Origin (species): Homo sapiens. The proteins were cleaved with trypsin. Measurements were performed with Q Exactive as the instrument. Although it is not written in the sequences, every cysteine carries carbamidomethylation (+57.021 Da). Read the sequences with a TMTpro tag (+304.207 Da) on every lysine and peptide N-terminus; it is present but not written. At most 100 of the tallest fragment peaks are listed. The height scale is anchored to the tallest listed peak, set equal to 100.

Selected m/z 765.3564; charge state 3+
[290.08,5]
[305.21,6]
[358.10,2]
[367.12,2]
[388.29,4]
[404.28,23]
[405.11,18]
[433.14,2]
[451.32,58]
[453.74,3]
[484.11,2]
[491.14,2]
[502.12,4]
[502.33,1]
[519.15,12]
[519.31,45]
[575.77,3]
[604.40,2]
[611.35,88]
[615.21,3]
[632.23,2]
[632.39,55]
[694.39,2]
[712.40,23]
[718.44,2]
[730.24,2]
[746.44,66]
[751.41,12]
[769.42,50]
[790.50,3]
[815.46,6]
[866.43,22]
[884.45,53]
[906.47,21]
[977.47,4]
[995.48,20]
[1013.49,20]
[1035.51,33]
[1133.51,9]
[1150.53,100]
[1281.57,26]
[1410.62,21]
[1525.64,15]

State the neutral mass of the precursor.
First m/z − 1.00728, then × 3: 2293.047 Da.

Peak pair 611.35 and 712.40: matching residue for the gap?
Difference 101.05, in line with threonine (T) (residue mass 101.05).

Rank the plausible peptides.
VDINCEDMEDGTCK, probability 99%

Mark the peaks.
451.32	y1+
611.35	y2+
712.40	y3+
769.42	y4+
884.45	y5+
1013.49	y6+
404.28	b1+
519.31	b2+
632.39	b3+
746.44	b4+
906.47	b5+
1035.51	b6+
1150.53	b7+
1281.57	b8+
1410.62	b9+
1525.64	b10+
694.39	y3-H2O+
751.41	y4-H2O+
866.43	y5-H2O+
995.48	y6-H2O+
1133.51	b7-NH3+
604.40	a3+
718.44	a4+
290.08	int CE
405.11	int CED
433.14	int MEDG
491.14	int DMED
519.15	int NCED
305.21	tag ion

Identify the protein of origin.
Filamin-C (FLNC, Q14315), residues 2084 to 2097.